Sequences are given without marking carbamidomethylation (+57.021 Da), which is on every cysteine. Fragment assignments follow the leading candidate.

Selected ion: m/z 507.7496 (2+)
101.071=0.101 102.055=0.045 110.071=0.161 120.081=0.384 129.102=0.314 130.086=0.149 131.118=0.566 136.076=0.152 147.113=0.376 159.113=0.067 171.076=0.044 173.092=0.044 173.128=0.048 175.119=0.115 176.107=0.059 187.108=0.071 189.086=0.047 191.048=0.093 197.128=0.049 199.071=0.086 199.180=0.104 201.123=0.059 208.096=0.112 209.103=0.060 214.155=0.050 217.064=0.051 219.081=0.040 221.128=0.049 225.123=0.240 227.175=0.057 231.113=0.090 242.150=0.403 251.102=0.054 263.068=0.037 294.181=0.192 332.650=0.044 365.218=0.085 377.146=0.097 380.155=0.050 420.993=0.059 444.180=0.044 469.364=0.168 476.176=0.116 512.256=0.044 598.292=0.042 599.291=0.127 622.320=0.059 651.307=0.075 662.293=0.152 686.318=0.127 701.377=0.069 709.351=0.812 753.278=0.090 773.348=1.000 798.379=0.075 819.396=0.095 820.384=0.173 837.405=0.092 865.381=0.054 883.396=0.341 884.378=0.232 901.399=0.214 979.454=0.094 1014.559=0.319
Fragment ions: y1+ = 147.113, y2+ = 294.181, y3+ = 365.218, y4+ = 512.256, y5+ = 599.291, y6+ = 686.318, y7+ = 773.348, y8+ = 901.399, b2+ = 242.150, y1-H2O+ = 129.102, y1-NH3+ = 130.086, y6-CH4SO+ = 622.320, y7-CH4SO+ = 709.351, y8-CH4SO+ = 837.405, y8-H2O+ = 883.396, y8-NH3+ = 884.378, b2-NH3+ = 225.123, a2+ = 214.155, internal M(ox)A = 219.081, immonium Q = 101.071, immonium F = 120.081
Likeliest peptide: IQSSSM(ox)AFK
Certainty: confident, 99%
Precursor error: -0.5 ppm
Share of listed intensity explained: 57%
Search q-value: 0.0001
Precursor neutral mass: 1013.485 Da
Stretches of unproven order: none

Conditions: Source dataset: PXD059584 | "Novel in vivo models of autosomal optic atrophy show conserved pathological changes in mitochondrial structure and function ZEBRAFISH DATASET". Source species: Danio rerio. The sample: material: larval heads. Cleaved with trypsin. The peptides were measured on Q Exactive. Multiply charged fragments may be listed at their singly charged m/z, since the data were charge-deconvoluted.